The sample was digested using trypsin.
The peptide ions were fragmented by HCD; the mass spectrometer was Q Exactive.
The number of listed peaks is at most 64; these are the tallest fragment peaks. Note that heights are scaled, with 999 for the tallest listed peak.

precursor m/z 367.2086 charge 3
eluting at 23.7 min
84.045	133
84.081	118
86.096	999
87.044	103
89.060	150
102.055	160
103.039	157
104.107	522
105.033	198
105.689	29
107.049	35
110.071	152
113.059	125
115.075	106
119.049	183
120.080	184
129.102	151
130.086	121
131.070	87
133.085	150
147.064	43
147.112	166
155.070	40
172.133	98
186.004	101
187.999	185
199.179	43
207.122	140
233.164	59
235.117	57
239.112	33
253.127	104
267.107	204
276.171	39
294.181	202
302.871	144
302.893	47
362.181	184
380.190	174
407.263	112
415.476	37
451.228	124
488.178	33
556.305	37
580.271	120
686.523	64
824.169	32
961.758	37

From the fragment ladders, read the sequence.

The precursor's neutral mass is 1098.604 Da, given m/z 367.2086 and charge 3+.

For the y series, read from the C-terminus and start from water plus a proton (19.018):
y1 147.112: +128.094 = K
y2 294.181: +147.069 = F
y3 407.263: +113.082 = L/I
Spacing between the final y ion and MH+: 692.35 = a gap of unknown composition

Starting from a proton (1.007), the b series reads from the N-terminus:
b2 267.107: +266.100 = a gap (could be E + H, in either order)
b3 380.190: +113.083 = L/I
b4 451.228: +71.038 = A
b5 580.271: +129.043 = E

Across the two ladders, b 580.271 to the complement of y 407.263: 113.08 = L/I

Putting the steps together: {266.100}LAELLFK. This is not a full sequence. Mass does not tell L from I, so L stands for either.

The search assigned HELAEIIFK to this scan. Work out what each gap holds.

HE weighs 266.102, for the gap of 266.100.
The peptide's calculated mass is 1098.607 Da.

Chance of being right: 99%
Labelled peaks: 147.112 y1, 294.181 y2, 407.263 y3, 267.107 b2, 380.190 b3, 451.228 b4, 580.271 b5, 129.102 y1-H2O, 130.086 y1-NH3, 276.171 y2-H2O, 362.181 b3-H2O, 239.112 a2, 84.045 immonium E-H2O, 84.081 immonium K-NH3, 86.096 immonium L/I, 102.055 immonium E, 110.071 immonium H, 120.080 immonium F